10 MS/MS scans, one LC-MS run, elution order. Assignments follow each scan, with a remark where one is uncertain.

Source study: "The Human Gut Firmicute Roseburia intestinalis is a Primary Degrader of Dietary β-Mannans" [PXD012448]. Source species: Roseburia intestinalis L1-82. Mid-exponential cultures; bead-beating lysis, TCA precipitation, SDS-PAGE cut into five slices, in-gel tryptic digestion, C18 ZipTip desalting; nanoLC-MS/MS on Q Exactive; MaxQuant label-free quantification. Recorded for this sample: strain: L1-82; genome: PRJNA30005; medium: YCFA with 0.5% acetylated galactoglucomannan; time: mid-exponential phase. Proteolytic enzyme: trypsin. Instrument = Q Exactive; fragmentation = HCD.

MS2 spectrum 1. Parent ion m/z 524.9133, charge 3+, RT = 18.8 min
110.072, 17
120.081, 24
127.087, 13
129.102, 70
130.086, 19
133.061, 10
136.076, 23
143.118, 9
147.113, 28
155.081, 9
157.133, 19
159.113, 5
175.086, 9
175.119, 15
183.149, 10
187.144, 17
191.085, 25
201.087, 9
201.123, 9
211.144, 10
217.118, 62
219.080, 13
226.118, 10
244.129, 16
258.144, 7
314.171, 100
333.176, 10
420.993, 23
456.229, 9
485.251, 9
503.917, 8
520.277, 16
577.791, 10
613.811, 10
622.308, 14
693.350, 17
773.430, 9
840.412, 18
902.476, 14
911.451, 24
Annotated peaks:
Imm-H	110.072
Imm-F	120.081
Imm-Y	136.076
b2-CH4SO	155.081
a2	191.085
b2	219.080
y7++	456.229
y3	485.251
y8++	520.277
y9++	577.791
y4	622.308
y5	693.350
y6	840.412
y7	911.451
Peptide: M(ox)AEAN(deam)KAFAHYRF (prob. 0.98)
Mass error: -0.7 ppm

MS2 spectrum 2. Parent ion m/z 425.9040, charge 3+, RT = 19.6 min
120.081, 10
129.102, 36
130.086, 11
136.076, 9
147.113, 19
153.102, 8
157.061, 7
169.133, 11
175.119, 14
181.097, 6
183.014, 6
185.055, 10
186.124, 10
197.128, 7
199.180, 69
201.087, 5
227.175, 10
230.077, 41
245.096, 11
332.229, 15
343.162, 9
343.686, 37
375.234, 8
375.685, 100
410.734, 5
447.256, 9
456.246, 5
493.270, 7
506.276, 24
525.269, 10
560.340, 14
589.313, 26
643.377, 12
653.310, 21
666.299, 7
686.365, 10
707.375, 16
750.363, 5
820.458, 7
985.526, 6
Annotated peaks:
y1-H2O	129.102
y1-NH3	130.086
y1	147.113
a2	199.180
b2	227.175
y3	332.229
INN(deam) internal	343.162
y7++	410.734
y4	447.256
b4	456.246
y9-CH4SO++	493.270
y9++	525.269
y5	560.340
y6-CH4SO	643.377
y6	707.375
y7	820.458
y9-CH4SO	985.526
Peptide: LINN(deam)IM(ox)LDGKK (prob. 0.60); alternatively LIN(deam)NIM(ox)LDGKK (prob. 0.35)
Same sequence; the site is what is uncertain.

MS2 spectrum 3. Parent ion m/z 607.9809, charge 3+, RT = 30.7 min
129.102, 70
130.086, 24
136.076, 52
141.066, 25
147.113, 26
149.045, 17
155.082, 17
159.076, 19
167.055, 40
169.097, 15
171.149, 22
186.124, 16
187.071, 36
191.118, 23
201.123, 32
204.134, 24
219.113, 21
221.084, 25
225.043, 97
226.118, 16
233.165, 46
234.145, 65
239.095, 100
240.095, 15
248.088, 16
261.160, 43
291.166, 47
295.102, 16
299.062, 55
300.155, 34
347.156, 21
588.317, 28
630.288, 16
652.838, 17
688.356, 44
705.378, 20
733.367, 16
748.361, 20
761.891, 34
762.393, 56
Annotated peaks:
y1-H2O	129.102
y1-NH3	130.086
y1	147.113
a2	159.076
b2	187.071
y4-NH3++	201.123
y2	234.145
b3	300.155
y11++	588.317
y12++	652.838
y13++	688.356
y7	705.378
y14++	761.891
y14++ M+1	762.393
Peptide: ADIFAEGDK(cam)IDATAISK (prob. 0.60); alternatively ADIFAEGD(cam)KIDATAISK (prob. 0.05); alternatively something unlisted (prob. 0.35)
Same sequence; the site is what is uncertain.

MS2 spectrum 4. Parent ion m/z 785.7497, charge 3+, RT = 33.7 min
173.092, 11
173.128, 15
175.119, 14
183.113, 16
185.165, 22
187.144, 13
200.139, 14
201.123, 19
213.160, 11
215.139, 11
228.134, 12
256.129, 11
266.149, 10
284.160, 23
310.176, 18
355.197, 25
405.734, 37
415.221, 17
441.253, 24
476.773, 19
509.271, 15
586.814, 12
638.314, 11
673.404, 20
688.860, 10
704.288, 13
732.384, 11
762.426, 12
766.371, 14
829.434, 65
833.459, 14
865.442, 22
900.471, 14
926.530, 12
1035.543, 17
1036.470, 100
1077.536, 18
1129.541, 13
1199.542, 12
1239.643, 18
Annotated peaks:
b2-NH3	183.113
b2	200.139
AGV internal	228.134
y2	310.176
b8++	405.734
b9++	441.253
b10++	476.773
y4	509.271
b12++	586.814
y5	638.314
b7	673.404
b14++	688.860
y6	766.371
y7	865.442
y9	1035.543
y11	1239.643
Peptide: KAGVGFIHAAYGFGIVQEAQYK via the M+1 peak (prob. 0.99)

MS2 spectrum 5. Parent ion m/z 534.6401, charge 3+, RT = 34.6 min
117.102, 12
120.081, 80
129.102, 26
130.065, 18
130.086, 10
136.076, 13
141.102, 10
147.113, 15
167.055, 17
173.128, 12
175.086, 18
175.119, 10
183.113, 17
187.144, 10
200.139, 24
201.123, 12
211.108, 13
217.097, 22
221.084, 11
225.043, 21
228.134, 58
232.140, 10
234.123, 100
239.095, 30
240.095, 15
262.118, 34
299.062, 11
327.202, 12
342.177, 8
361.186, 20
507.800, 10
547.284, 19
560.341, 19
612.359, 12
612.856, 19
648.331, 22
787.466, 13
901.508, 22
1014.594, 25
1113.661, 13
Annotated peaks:
Imm-F	120.081
y1-H2O	129.102
y1-NH3	130.086
y1	147.113
VQ-CO internal	200.139
VQ internal	228.134
a2	234.123
b2	262.118
VQV internal	327.202
LNN internal	342.177
b3	361.186
y8++	507.800
y4	560.341
y10-H2O++	612.359
y10-NH3++	612.856
y6	787.466
y7	901.508
y8	1014.594
y9	1113.661
Peptide: NFVQVLNNLK(cam)VEK (prob. 0.65); alternatively NFVQVLNNLKVE(cam)K (prob. 0.10); alternatively something unlisted (prob. 0.25)
Same sequence; the site is what is uncertain.

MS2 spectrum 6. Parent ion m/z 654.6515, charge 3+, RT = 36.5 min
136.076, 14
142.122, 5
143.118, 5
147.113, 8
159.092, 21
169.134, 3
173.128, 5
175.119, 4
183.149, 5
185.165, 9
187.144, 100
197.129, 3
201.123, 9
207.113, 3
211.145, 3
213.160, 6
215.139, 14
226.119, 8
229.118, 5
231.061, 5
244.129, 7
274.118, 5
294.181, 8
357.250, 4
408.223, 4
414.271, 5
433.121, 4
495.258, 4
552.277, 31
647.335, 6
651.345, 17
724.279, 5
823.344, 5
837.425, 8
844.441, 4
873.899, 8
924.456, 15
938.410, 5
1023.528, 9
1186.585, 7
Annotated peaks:
Imm-Y	136.076
y1	147.113
Imm-W	159.092
a2	187.144
b2-H2O	197.129
ID-CO internal	201.123
b2	215.139
ID internal	229.118
DD internal	231.061
DK internal	244.129
SW internal	274.118
y2	294.181
y3	408.223
DDSD internal	433.121
y4	495.258
y5	552.277
y6	651.345
y7	837.425
y15++	873.899
y8	924.456
b8	938.410
y9	1023.528
y10	1186.585
Peptide: TIDDSDKYVSWVGSNFK via the M+1 peak (prob. 0.99)

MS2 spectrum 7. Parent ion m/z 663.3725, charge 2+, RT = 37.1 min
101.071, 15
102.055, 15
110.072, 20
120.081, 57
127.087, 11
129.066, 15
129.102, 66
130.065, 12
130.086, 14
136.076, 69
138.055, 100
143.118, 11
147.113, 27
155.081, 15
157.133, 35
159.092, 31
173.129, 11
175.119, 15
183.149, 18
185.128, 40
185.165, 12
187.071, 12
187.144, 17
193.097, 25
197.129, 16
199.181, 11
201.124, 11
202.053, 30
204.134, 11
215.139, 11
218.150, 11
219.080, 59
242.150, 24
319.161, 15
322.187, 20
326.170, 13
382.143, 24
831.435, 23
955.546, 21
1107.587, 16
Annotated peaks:
Imm-E	102.055
y1-H2O	129.102
y1-NH3	130.086
y1	147.113
a2	157.133
b2	185.128
y2	204.134
b3	242.150
y3	319.161
y9	955.546
Peptide: IAGEPIDVLVN(deam)GK (prob. 0.98)
Mass error: +5.0 ppm

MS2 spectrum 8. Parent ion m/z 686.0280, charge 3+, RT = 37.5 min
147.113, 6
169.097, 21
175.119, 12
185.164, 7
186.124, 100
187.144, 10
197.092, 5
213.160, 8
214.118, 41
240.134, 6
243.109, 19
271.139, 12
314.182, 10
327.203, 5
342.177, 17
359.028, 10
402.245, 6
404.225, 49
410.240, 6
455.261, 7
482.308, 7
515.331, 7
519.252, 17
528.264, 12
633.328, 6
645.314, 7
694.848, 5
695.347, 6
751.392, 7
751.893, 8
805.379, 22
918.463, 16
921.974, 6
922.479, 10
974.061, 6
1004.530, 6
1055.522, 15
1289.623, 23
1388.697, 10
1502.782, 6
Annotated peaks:
y1	175.119
VL-CO internal	185.164
a2	186.124
b2-NH3	197.092
VL internal	213.160
b2	214.118
GAN internal	243.109
b3	271.139
a4	314.182
NVL internal	327.203
b4	342.177
y4	404.225
y5	519.252
y10++	528.264
y12++	645.314
y13++	694.848
y13++ M+1	695.347
y14++	751.392
y14++ M+1	751.893
y8	805.379
y9	918.463
y18++	921.974
y18++ M+1	922.479
y10	1055.522
y12	1289.623
y13	1388.697
Peptide: NVGANVLVSFHLNTAN(deam)GTAR (prob. 0.99)
Mass error: +6.0 ppm

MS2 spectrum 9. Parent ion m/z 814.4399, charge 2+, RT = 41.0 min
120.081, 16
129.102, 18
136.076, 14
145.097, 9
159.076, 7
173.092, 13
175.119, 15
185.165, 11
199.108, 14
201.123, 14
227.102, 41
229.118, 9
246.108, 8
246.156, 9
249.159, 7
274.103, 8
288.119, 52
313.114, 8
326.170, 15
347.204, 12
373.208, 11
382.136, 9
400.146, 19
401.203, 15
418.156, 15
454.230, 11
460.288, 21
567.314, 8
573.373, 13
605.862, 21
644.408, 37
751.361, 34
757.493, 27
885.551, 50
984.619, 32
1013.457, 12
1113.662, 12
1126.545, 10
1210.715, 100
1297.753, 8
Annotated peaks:
TA-CO internal	145.097
TG internal	159.076
TA internal	173.092
y1	175.119
PE-CO internal	199.108
EV-CO internal	201.123
PE internal	227.102
EV internal	229.118
a3	246.108
y2	246.156
b3	274.103
b4-H2O	313.114
PEV internal	326.170
y3	347.204
b5-H2O	400.146
b5	418.156
PEVQ internal	454.230
y4	460.288
PEVQI internal	567.314
y5	573.373
y11++	605.862
y6	644.408
y7	757.493
y8	885.551
y9	984.619
y10	1113.662
y11	1210.715
y12	1297.753
Peptide: GDTGSPEVQIAILTAR (prob. 0.99)
Mass error: +4.6 ppm | Peptide ends: one end was not made by the enzyme

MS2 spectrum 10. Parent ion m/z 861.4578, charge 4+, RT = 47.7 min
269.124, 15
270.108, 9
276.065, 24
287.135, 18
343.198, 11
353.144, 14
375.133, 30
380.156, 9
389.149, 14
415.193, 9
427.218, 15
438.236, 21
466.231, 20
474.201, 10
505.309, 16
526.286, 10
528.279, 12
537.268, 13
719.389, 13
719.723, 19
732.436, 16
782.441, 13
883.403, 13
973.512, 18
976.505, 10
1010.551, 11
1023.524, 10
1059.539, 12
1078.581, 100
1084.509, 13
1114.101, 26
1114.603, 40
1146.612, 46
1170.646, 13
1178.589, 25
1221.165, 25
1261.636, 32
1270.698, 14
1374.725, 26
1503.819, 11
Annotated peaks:
b3-H2O	269.124
b3-NH3	270.108
C(cam)D internal	276.065
b3	287.135
TQI internal	343.198
C(cam)DV internal	375.133
IC(cam)D internal	389.149
b4	415.193
PLSE internal	427.218
C(cam)DVV internal	474.201
y4	505.309
PLSEV internal	526.286
b5	528.279
y19+++	719.389
y19+++ M+1	719.723
y6	732.436
y17++	973.512
y8	976.505
y19++	1078.581
b10-H2O	1084.509
y20++	1114.101
y20++ M+1	1114.603
y10	1146.612
y21++	1170.646
y22++	1221.165
y11	1261.636
y23++	1270.698
y12	1374.725
Peptide: GQTQIC(cam)DVVTLAPLSEVQKIDGLDENITTKR via the M+1 peak (prob. 0.99)